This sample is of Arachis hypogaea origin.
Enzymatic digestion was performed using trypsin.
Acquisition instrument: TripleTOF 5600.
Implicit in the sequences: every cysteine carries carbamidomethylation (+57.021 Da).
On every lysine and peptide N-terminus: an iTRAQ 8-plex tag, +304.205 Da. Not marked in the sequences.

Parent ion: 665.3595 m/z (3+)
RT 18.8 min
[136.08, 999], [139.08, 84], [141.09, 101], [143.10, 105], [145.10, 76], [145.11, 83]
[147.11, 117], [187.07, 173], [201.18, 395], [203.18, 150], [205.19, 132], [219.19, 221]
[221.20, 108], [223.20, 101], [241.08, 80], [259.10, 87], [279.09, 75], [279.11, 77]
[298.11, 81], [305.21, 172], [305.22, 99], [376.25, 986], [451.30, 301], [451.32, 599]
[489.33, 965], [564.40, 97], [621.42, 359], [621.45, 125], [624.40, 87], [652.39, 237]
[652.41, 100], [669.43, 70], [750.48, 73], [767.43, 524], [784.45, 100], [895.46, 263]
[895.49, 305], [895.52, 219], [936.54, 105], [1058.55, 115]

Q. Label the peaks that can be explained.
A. 451.32 y1, 564.40 y2, 621.42 y3, 750.48 y4, 936.54 y6, 376.25 b1, 489.33 b2, 652.39 b3, 767.43 b4, 895.49 b5, 1058.55 b6, 624.40 a3, 187.07 internal-GE, 136.08 immonium Y

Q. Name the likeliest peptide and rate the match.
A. AIYDQYGEEGLK
Chance of being right: 99%

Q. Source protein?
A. J domain-containing protein (Ahy_A08g039856, A0A445BXJ2), residues 194 to 205; number of other genes with the same peptide: 5.